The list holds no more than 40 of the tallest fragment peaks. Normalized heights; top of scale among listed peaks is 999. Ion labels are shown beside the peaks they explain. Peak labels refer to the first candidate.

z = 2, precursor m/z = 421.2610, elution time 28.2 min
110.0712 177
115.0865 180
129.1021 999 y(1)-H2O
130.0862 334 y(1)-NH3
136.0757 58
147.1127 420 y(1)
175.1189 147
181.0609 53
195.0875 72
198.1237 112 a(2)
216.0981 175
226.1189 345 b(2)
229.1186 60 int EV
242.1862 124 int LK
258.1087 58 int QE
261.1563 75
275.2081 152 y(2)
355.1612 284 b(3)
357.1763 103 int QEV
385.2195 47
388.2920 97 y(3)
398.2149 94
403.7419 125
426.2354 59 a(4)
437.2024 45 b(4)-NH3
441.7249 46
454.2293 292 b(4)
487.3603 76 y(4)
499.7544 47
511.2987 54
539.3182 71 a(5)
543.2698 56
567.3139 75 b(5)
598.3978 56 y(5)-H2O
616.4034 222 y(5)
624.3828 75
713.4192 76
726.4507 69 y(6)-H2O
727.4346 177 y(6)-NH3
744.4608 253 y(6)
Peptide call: PQEVLKK
Reliability: near certain, 99%
Modified residues: none
Calculated mass: 840.5069 Da
Precursor mass error: +0.6 ppm
Explained intensity: 74%
Backbone bonds with an ion: 6 of 6
Taxon: Dehalobacter restrictus
Neutral mass: 840.507 Da
Stretches of unproven order: none

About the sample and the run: The protein sample was treated with trypsin for digestion. Acquired on Orbitrap Exploris 480 with HCD.